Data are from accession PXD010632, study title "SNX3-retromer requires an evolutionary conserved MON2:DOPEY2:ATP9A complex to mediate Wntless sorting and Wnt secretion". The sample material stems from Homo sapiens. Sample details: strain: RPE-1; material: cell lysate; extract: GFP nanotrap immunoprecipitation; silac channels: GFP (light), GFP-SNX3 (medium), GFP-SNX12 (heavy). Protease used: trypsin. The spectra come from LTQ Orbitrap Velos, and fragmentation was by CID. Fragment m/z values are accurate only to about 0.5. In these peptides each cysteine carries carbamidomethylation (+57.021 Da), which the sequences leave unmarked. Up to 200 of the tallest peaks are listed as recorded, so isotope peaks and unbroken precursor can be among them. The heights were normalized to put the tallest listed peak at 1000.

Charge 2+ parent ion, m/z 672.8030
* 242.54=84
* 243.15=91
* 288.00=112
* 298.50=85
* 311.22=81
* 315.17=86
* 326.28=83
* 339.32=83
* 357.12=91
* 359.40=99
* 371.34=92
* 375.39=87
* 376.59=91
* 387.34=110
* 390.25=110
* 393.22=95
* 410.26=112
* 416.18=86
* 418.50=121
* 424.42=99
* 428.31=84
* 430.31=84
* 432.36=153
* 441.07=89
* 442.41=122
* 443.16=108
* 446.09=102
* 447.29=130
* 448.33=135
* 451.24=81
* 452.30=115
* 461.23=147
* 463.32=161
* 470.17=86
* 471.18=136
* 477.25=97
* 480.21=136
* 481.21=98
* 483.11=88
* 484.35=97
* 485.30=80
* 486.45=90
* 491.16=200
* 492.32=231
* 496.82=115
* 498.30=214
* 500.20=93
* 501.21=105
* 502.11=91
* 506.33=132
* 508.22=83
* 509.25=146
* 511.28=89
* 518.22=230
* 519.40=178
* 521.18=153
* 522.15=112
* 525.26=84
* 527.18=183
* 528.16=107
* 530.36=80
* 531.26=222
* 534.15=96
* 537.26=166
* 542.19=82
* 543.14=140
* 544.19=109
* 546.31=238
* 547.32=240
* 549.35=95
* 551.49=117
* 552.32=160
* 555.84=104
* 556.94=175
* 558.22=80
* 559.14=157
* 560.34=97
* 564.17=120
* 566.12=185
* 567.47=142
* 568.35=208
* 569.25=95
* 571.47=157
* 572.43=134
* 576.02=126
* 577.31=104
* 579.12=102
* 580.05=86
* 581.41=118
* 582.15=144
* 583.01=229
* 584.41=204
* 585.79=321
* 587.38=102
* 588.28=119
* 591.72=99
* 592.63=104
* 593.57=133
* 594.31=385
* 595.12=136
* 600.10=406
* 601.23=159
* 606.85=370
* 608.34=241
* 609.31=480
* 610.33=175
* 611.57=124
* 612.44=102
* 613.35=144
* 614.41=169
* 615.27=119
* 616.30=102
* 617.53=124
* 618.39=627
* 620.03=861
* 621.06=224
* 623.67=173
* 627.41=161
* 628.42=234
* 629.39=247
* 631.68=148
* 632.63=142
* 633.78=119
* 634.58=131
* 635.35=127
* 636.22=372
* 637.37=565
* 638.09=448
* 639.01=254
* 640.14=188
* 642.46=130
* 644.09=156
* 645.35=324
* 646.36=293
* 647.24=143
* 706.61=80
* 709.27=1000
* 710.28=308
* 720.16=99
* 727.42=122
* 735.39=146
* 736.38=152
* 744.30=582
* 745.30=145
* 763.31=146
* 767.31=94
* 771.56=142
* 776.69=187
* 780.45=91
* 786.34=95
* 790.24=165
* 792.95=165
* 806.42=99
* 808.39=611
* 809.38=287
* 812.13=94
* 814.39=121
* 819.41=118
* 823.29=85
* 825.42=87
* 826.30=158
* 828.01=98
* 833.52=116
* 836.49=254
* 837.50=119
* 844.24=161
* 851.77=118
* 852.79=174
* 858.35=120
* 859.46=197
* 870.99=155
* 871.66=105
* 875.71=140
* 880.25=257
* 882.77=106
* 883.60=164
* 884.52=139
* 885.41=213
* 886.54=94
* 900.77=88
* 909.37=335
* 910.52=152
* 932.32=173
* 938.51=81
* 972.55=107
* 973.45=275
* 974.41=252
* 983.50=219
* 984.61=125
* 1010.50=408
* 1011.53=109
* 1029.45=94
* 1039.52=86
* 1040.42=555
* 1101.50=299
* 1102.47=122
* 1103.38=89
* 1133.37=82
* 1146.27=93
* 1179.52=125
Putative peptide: SSCTTVYNGYGK(+8)
Match confidence: 99%
Modified residues: a heavy SILAC label on K12
Elemental formula: C50[13C]6H85N13[15N]2O21S
Matched intensity: 13%
Bonds covered: 7 of 11
Precursor neutral mass: 1343.591 Da
Ion assignments: y6 709.27; y7 808.39; y9 1010.50; b6 636.22; y8 909.37; y10++ 585.79; y6 M+1 710.28; y7 M+1 809.38; y5 546.31; y8 M+1 910.52; y9 M+1 1011.53; y3-H2O 357.12; b10 1133.37